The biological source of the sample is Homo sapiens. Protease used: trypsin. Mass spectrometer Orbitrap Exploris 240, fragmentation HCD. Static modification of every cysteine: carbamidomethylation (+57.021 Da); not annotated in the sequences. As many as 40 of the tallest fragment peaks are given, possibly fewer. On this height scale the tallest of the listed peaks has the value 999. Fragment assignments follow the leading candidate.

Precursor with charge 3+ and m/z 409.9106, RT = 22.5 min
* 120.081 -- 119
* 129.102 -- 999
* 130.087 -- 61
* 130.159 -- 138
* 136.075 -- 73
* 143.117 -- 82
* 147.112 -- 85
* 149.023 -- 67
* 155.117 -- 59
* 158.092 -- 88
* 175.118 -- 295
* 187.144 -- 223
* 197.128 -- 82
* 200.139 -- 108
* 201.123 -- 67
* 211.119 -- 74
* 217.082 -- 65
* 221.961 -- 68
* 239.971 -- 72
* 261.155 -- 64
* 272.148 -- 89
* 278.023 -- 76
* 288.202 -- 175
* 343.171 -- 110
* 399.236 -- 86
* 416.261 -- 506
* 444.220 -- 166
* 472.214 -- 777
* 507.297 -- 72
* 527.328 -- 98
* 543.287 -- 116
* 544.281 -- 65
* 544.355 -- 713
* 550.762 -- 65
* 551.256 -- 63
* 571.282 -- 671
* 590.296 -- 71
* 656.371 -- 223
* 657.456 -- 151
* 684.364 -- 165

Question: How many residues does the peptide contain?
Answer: 10 residues long.

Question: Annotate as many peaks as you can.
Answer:
- y1, 175.118
- y2, 288.202
- y3, 416.261
- y4, 544.355
- b3, 343.171
- b4, 472.214
- b5, 571.282
- b6, 684.364
- y1-NH3, 158.092
- y3-NH3, 399.236
- y4-NH3, 527.328
- b2-NH3, 211.119
- a4, 444.220
- a5, 543.287
- a6, 656.371

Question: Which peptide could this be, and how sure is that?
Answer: ARDEVIKQLR (secure, 99%)

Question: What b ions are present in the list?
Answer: b3, b4, b5 and b6.

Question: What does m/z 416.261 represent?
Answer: m/z 416.261 is labelled y3, which refers to the last 3 residues (QLR), charge 1+.

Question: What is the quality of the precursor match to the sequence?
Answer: The calculated value is m/z 409.9104, and the resulting error is +0.4 ppm.

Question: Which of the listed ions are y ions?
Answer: y1, y2, y3 and y4.